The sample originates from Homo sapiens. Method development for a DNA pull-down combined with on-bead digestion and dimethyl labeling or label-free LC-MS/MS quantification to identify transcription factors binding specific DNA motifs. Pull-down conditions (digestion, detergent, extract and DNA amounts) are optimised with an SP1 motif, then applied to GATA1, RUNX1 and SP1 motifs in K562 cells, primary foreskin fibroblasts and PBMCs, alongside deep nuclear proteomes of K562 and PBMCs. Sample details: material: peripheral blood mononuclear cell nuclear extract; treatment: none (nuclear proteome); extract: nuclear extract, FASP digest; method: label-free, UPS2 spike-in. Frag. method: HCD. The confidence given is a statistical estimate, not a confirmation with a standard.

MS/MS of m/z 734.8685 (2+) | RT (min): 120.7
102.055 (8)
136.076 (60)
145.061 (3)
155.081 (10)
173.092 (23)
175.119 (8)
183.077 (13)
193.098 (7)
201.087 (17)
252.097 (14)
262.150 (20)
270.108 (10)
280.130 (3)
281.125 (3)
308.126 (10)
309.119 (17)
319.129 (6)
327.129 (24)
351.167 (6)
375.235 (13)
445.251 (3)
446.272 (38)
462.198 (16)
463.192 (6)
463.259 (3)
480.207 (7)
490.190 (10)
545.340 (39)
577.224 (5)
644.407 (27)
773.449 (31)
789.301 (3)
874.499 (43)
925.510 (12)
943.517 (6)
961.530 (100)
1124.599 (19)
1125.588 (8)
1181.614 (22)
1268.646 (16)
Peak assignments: 175.119: y1 +R, 262.150: y2 +S, 375.235: y3 +L, 446.272: y4 +A, 545.340: y5 +V, 644.407: y6 +V, 773.449: y7 +E, 874.499: y8 +T, 961.530: y9 +S, 1124.599: y10 +Y, 1181.614: y11 +G, 1268.646: y12 +S, 201.087: b2 +EA, 943.517: y9-H2O, 183.077: b2-H2O, 270.108: b3-H2O, 327.129: b4-H2O, 490.190: b5-H2O, 577.224: b6-H2O, 102.055: a1, 173.092: a2, 145.061: internal SG, 308.126: internal SGY, 136.076: Imm-Y
Top hit: EASGYSTEVVALSR
Assignment confidence: high
Modified residues: none
Calculated mass: 1467.7205 Da
Mass error: +1.3 ppm
Bond coverage: 12 of 13
Protein's organism: Homo sapiens
Neutral mass: 1467.722 Da
Order not fixed by the main ion series: E1-A2